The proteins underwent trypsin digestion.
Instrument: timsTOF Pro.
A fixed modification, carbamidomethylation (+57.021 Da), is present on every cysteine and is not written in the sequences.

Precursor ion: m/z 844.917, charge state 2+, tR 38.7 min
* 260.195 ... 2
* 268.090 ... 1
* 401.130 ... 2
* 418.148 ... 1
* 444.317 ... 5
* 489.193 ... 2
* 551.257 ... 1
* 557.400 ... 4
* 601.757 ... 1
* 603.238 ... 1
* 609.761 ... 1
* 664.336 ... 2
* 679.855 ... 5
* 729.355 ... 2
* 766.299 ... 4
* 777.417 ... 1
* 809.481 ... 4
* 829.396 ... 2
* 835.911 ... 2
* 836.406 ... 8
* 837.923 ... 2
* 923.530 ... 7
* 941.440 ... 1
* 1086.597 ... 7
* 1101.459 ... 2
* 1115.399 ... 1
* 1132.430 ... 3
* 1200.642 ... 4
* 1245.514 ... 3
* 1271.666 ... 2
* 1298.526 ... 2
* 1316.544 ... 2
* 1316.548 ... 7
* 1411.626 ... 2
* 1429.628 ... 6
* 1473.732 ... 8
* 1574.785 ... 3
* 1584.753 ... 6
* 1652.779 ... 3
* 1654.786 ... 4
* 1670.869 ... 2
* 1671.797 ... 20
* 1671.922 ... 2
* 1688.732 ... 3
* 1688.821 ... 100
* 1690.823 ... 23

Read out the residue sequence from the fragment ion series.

In neutral form, the 2+ precursor at m/z 844.917 has a mass of 1687.819 Da.

Stepping through the y ions from the C-terminus, beginning from water plus a proton (19.018):
y2 260.195: +241.177 = a gap (could be K + L/I, in either order)
y4 444.317: +184.122 = a gap (could be A + L/I, in either order)
y5 557.400: +113.083 = L/I
y7 809.481: +252.081 = a gap (could be D + H, in either order)
y8 923.530: +114.049 = N
y9 1086.597: +163.067 = Y
y10 1200.642: +114.045 = N
y11 1271.666: +71.024 = A
y13 1473.732: +202.066 = a gap (could be A + M, or D + S, in either order)
y14 1574.785: +101.053 = T
Final y -> MH+: 114.04 = N

Reading the b ions from the N-terminus, with a proton (1.007) as the start:
b ion 489.193: +488.186 = an unread stretch
b ion 603.238: +114.045 = N
b ion 766.299: +163.061 = Y
b ion 1132.430: +366.131 = an unread stretch
b ion 1245.514: +113.084 = L/I
b ion 1316.548: +71.034 = A
b ion 1429.628: +113.080 = L/I
MH+ less water exceeds the last b ion by 241.19, corresponding to a gap (could be K + L/I, in either order)

Combined: NT[gap 202.066]ANYN[gap 252.081]LAL[gap 241.177]. These steps give only the mass of each gap. Any L could be I.

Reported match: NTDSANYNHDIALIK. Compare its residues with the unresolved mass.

DS accounts for the 202.066 gap (calc. 202.059).
HD accounts for the 252.081 gap (calc. 252.086).
IK accounts for the 241.177 gap (calc. 241.179).
Its calculated mass is 1687.817 Da, and the precursor gives 1687.819.

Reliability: 99%
Matched peaks: y2 (260.20), y4 (444.32), y5 (557.40), y7 (809.48), y8 (923.53), y9 (1086.60), y10 (1200.64), y11 (1271.67), y12++ (679.86), y13 (1473.73), y14 (1574.79), b5 (489.19), b6 (603.24), b7 (766.30), b10 (1132.43), b11 (1245.51), b12 (1316.55), b13 (1429.63), b4-NH3 (401.13), b10-NH3 (1115.40), b12-H2O (1298.53), b13-H2O (1411.63), p-H2O++ (835.91), p-NH3++ (836.41), p (1688.82)